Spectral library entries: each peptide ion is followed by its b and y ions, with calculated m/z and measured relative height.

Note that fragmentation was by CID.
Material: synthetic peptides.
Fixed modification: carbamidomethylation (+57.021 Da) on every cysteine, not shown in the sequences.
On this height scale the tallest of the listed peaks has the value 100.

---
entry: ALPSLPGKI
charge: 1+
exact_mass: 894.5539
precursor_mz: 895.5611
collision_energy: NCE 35
mz_array: [414.2711, 711.4399, 527.3552, 764.4665, 482.2973, 369.2133, 579.3501, 260.1969, 614.3872, 824.5240, 317.2183, 636.3715, 282.1812]
intensity_array: [100, 93, 10, 7, 6, 3, 2, 2, 2, 1, 1, 1, 1]
ion: ["y4", "y7", "y5", "b8", "b5", "b4", "b6", "y2", "y6", "y8", "y3", "b7", "b3"]

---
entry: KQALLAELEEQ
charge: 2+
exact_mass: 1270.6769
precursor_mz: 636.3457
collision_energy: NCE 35
mz_array: [554.3661, 754.4457, 996.5724, 1125.6150, 718.3254, 867.5298, 518.2457, 647.2883, 831.4094, 625.4032, 441.2820, 563.3112, 944.4935, 1015.5306, 498.7899, 313.2052, 277.6867, 1143.5892, 377.7265]
intensity_array: [100, 89, 87, 86, 77, 66, 53, 45, 41, 41, 33, 21, 11, 8, 8, 3, 2, 1, 1]
ion: ["b5", "b7", "b9", "b10", "y6", "b8", "y4", "y5", "y7", "b6", "b4", "b10^2+", "y8", "y9", "b9^2+", "b6^2+", "b5^2+", "y10", "b7^2+"]

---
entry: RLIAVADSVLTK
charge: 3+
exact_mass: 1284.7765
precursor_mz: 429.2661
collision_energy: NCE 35
mz_array: [454.3136, 553.3820, 312.7132, 367.2082, 662.3719, 733.4091, 416.7424, 277.1947, 547.3450, 361.2445, 570.3428, 413.7427, 519.8190, 463.2769, 248.1605, 331.6896, 370.2267, 460.3130, 624.4191, 147.1128, 383.2765, 739.4461, 274.1761, 508.8029, 270.1924, 925.5466, 565.3450, 452.2609, 832.4775, 826.4781, 181.1259, 192.1419]
intensity_array: [100, 96, 75, 68, 60, 39, 33, 30, 24, 23, 22, 21, 18, 15, 14, 11, 11, 10, 9, 9, 8, 4, 3, 2, 2, 2, 2, 1, 1, 1, 1, 1]
ion: ["b4", "b5", "b6^2+", "y7^2+", "y6", "y7", "y8^2+", "b5^2+", "y5", "y3", "b11^2+", "b8^2+", "b10^2+", "b9^2+", "y2", "y6^2+", "b7^2+", "y4", "b6", "y1", "b3", "b7", "y5^2+", "y10^2+", "b2", "b9", "y11^2+", "y9^2+", "y8", "b8", "y3^2+", "b3^2+"]

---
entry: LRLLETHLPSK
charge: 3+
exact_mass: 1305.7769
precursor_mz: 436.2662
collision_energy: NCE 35
mz_array: [341.6978, 625.4032, 580.8430, 581.3406, 488.8005, 331.1976, 444.2816, 291.1739, 726.4509, 537.3269, 234.1448, 496.3606, 147.1128, 863.5098, 313.2052, 976.5938, 682.3882, 519.3031, 597.3537, 383.2765, 406.2191, 270.1924, 462.7611, 363.7291, 248.6839, 811.4308, 432.2585, 166.1024, 924.5149, 192.1419]
intensity_array: [100, 87, 84, 84, 70, 56, 42, 31, 21, 14, 13, 13, 12, 11, 10, 8, 7, 6, 5, 4, 4, 4, 3, 3, 2, 1, 1, 1, 1, 1]
ion: ["y6^2+", "b5", "b10^2+", "y5", "b8^2+", "y3", "y4", "y5^2+", "b6", "b9^2+", "y2", "b4", "y1", "b7", "b5^2+", "b8", "y6", "y9^2+", "y10^2+", "b3", "y7^2+", "b2", "y8^2+", "b6^2+", "b4^2+", "y7", "b7^2+", "y3^2+", "y8", "b3^2+"]

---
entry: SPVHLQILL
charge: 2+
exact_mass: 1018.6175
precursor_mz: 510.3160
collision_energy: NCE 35
mz_array: [444.7687, 775.4461, 888.5302, 245.1860, 662.3621, 388.2267, 358.2700, 534.3035, 421.2194, 486.3286, 736.4716, 599.4127, 835.5400, 284.1605, 331.6847, 185.0921, 932.5928]
intensity_array: [100, 38, 26, 14, 11, 9, 4, 2, 1, 1, 1, 1, 1, 1, 1, 1, 1]
ion: ["b8^2+", "b7", "b8", "y2", "b6", "b7^2+", "y3", "b5", "b4", "y4", "y6", "y5", "y7", "b3", "b6^2+", "b2", "y8"]

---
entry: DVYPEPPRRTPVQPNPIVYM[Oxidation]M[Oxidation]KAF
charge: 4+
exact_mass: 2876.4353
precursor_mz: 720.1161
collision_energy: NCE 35
mz_array: [873.9497, 888.4539, 921.4209, 921.4767, 979.0181, 822.3525, 686.0374, 1028.5524, 833.9202, 834.0995, 582.9689, 615.3198, 922.4761, 704.3726, 659.2891, 411.6799, 701.3141, 653.0145, 566.2825, 962.4946, 461.2141, 378.1660, 512.2537, 512.6037, 789.4036, 740.3918, 768.4019, 1110.5691, 671.8303, 838.4153, 623.3040, 215.1026, 606.3120, 604.2613, 654.8384, 758.7344, 1183.6017, 1257.1194, 694.0325, 1131.5577, 641.9988, 954.4680, 517.7561, 801.7486, 365.2183, 884.4440, 475.2187, 237.1234, 735.8596, 1040.5452, 785.3939, 330.1482, 1034.5049, 544.9546, 726.3835, 256.6305, 798.3668, 1137.5979, 1321.1669, 1211.6167, 370.8612, 1245.6006, 404.5438, 1250.6456]
intensity_array: [100, 98, 87, 87, 77, 55, 51, 50, 46, 46, 46, 40, 36, 20, 19, 19, 16, 15, 12, 11, 11, 10, 9, 9, 8, 7, 7, 6, 5, 5, 5, 5, 4, 4, 4, 4, 3, 3, 2, 2, 2, 2, 1, 1, 1, 1, 1, 1, 1, 1, 1, 1, 1, 1, 1, 1, 1, 1, 1, 1, 1, 1, 1, 1]
ion: ["b15^2+", "y22^3+", "y7", "y23^3+", "b17^2+", "y6", "b18^3+", "b18^2+", "y14^2+", "y21^3+", "b15^3+", "b16^3+", "b16^2+", "b12^2+", "y5", "y6^2+", "b6", "b17^3+", "y9^2+", "y16^2+", "y7^2+", "b3", "y4", "b13^3+", "b20^3+", "b19^3+", "b13^2+", "b9", "y11^2+", "b21^3+", "y10^2+", "b2", "b10^2+", "b5", "b11^2+", "y19^3+", "b20^2+", "b21^2+", "y17^3+", "y9", "y16^3+", "b8", "y8^2+", "y20^3+", "y3", "y15^2+", "b4", "y2", "y12^2+", "y17^2+", "y13^2+", "y5^2+", "y8", "b14^3+", "y18^3+", "y4^2+", "b7", "y19^2+", "b22^2+", "b10", "b9^3+", "y10", "b10^3+", "y21^2+"]

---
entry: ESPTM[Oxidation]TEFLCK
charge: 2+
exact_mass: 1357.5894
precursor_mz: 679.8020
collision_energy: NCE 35
mz_array: [571.7646, 797.3862, 567.2960, 307.1435, 420.2275, 696.3385, 944.4216, 615.2807, 1142.5221, 663.2654, 1045.4692, 1052.4604, 1212.4911, 792.3080, 939.3764, 523.2383, 217.0819, 472.7144, 415.1823, 1229.5541, 399.1967, 314.1347]
intensity_array: [100, 16, 10, 9, 7, 6, 4, 3, 2, 1, 1, 1, 1, 1, 1, 1, 1, 1, 1, 1, 1, 1]
ion: ["y9^2+", "y6", "y4", "y2", "y3", "y5", "y7", "y10^2+", "y9", "b6", "y8", "b9", "b10", "b7", "b8", "y8^2+", "b2", "y7^2+", "b4", "y10", "y6^2+", "b3"]

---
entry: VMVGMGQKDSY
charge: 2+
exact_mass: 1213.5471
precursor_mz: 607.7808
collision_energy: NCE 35
mz_array: [885.3771, 697.3151, 984.4455, 492.7264, 517.2439, 231.1162, 1033.4805, 946.4485, 518.2465, 512.2351, 828.3557, 269.1132, 330.1846, 703.3266, 473.7279, 831.4216, 558.2466, 640.2937, 575.2680, 182.0812, 387.2061, 1115.4860, 414.6815, 443.1922, 384.1401, 416.2144, 349.1612]
intensity_array: [100, 89, 88, 86, 73, 47, 45, 33, 32, 26, 25, 20, 19, 13, 13, 13, 12, 12, 10, 10, 10, 4, 3, 3, 3, 1, 1]
ion: ["y8", "y6", "y9", "y9^2+", "b10^2+", "b2", "b10", "b9", "b5", "y4", "y7", "y2", "b3", "b7", "b9^2+", "b8", "y10^2+", "y5", "b6", "y1", "b4", "y10", "y7^2+", "y8^2+", "y3", "b8^2+", "y6^2+"]

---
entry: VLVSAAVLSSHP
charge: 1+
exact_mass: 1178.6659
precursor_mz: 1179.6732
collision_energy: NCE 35
mz_array: [1064.6099, 753.4869, 840.5189, 640.4028, 541.3344, 540.2776, 967.5208, 427.1936, 639.3461, 927.5510, 868.4523, 781.4203, 1080.6047, 710.3832, 340.1616, 470.2973, 399.2602]
intensity_array: [100, 48, 16, 15, 13, 8, 4, 4, 4, 4, 3, 3, 2, 1, 1, 1, 1]
ion: ["b11", "b8", "b9", "b7", "b6", "y5", "y10", "y4", "y6", "b10", "y9", "y8", "y11", "y7", "y3", "b5", "b4"]

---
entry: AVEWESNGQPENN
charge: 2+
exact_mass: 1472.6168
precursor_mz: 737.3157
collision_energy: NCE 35
mz_array: [473.1991, 1001.4323, 859.3541, 615.2773, 658.2791, 988.3967, 702.3093, 486.2347, 772.3220, 1174.4760, 1227.5277, 816.3522, 247.1037, 1341.5706, 601.2576, 300.1554, 873.3737, 1098.4851, 376.1463]
intensity_array: [100, 89, 22, 19, 12, 11, 10, 6, 6, 6, 5, 5, 4, 4, 3, 2, 2, 2, 1]
ion: ["y4", "b9", "y8", "b5", "y6", "y9", "b6", "b4", "y7", "y10", "b11", "b7", "y2", "b12", "y5", "b3", "b8", "b10", "y3"]

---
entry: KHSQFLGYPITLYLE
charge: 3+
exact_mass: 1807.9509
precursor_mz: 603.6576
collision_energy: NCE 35
mz_array: [831.4561, 774.9141, 693.3824, 529.7745, 261.1445, 586.3166, 481.2481, 481.2518, 424.2078, 1058.5417, 537.2919, 848.4764, 636.8404, 638.3396, 371.2057, 751.4236, 798.4257, 961.4890, 741.4042, 241.1295, 353.1932, 266.1612, 1068.5612]
intensity_array: [100, 73, 13, 10, 8, 6, 6, 6, 4, 3, 2, 2, 2, 1, 1, 1, 1, 1, 1, 1, 1, 1, 1]
ion: ["b14^2+", "b13^2+", "b12^2+", "b9^2+", "y2", "b10^2+", "b8^2+", "b4", "y3", "b9", "y4", "y7", "b11^2+", "y5", "b6^2+", "y6", "b7", "b8", "b6", "b4^2+", "b3", "b2", "y9"]

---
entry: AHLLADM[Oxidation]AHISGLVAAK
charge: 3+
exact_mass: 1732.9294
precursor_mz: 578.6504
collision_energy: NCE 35
mz_array: [763.4240, 706.8820, 557.3079, 650.3399, 209.1033, 322.1874, 645.3930, 758.4771, 758.9007, 488.7371, 723.3821, 673.8479, 558.3610, 435.2714, 614.8214, 794.4193, 448.2716, 621.3355, 768.3709, 323.2001, 506.3085, 895.5359, 289.1870, 617.3058, 839.4080, 501.3395, 218.1394, 218.1499, 388.2554, 251.1734, 966.5731, 279.6841, 588.7952, 831.9534, 311.1714, 384.6891, 420.2076, 976.4669, 1113.6085, 1299.6726, 1228.6354, 1089.5510, 1346.6885, 1176.5830]
intensity_array: [100, 51, 29, 19, 16, 15, 8, 8, 8, 6, 5, 5, 4, 3, 3, 3, 2, 2, 2, 2, 2, 2, 1, 1, 1, 1, 1, 1, 1, 1, 1, 1, 1, 1, 1, 1, 1, 1, 1, 1, 1, 1, 1, 1]
ion: ["y15^2+", "y14^2+", "y11^2+", "y13^2+", "b2", "b3", "y7", "y8", "b15^2+", "b9^2+", "b14^2+", "b13^2+", "y6", "b4", "y12^2+", "b16^2+", "y9^2+", "b6", "b7", "y7^2+", "b5", "y9", "y3", "b12^2+", "b8", "y5", "b4^2+", "y2", "y4", "y5^2+", "y10", "y6^2+", "b11^2+", "y16^2+", "b6^2+", "b7^2+", "b8^2+", "b9", "y11", "y13", "y12", "b10", "b13", "b11"]

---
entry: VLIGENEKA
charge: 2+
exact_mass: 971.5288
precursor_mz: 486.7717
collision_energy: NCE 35
mz_array: [760.3835, 647.2995, 213.1598, 380.6954, 326.2438, 442.2478, 755.3934, 461.2354, 512.3079, 590.2780, 873.4677, 437.2375, 383.2653, 218.1499, 883.4883, 626.3508, 347.1925, 324.1534]
intensity_array: [100, 50, 44, 32, 11, 6, 5, 4, 4, 3, 3, 3, 2, 1, 1, 1, 1, 1]
ion: ["y7", "y6", "b2", "y7^2+", "b3", "b8^2+", "b7", "y4", "b5", "y5", "y8", "y8^2+", "b4", "y2", "b8", "b6", "y3", "y6^2+"]